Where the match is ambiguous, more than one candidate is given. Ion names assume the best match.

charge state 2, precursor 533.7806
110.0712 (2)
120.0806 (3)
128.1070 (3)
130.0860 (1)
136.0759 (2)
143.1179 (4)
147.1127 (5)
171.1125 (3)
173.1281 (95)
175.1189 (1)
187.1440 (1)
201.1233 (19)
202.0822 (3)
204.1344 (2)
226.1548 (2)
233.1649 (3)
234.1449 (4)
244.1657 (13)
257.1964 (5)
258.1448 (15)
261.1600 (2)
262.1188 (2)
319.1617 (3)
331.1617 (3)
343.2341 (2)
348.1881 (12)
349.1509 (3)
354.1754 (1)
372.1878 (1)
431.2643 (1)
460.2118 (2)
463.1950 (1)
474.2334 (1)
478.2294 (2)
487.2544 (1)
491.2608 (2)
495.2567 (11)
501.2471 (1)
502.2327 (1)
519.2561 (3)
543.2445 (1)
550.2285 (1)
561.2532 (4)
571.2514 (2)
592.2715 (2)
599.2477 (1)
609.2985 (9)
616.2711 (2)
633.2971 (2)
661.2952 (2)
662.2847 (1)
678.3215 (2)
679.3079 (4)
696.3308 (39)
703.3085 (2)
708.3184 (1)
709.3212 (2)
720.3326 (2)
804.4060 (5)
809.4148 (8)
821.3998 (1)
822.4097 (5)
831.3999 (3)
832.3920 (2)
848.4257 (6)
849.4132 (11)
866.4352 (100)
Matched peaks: 147.11 [y1] | 234.14 [y2] | 348.19 [y3] | 495.26 [y4] | 609.30 [y5] | 696.33 [y6] | 809.41 [y7] | 866.44 [y8] | 201.12 [b2] | 258.14 [b3] | 130.09 [y1-17] | 331.16 [y3-17] | 478.23 [y4-17] | 592.27 [y5-17] | 678.32 [y6-18] | 679.31 [y6-17] | 848.43 [y8-18] | 849.41 [y8-17] | 173.13 [a2] | 143.12 [int. IG-28] | 171.11 [int. IG] | 202.08 [int. SN] | 262.12 [int. NF] | 349.15 [int. SNF] | 372.19 [int. GLSN] | 463.20 [int. SNFN] | 120.08 [Imm-F]
Suggested sequence: SIGLSNFNSK, 0.99
Modified residues: none | Formula: C46H75N13O16 | Calculated mass: 1065.5455 Da | Precursor error: +1.1 ppm | Bond coverage: 8 of 9 | From protein: NADP-dependent oxidoreductase domain-containing protein (g.15371, A0A1B6GJ45) | Location: 224-233 | Order taken from the database: S1-I2

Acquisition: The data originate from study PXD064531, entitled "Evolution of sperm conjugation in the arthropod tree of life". Sample conditions: organism: Cuerna striata; material: spermatostyles (pooled from several males); extract: SDS-PAGE gel slice, in-gel tryptic digest; fraction: gel slice 2. Protein cleavage by trypsin. Instrument used: Orbitrap Fusion Lumos.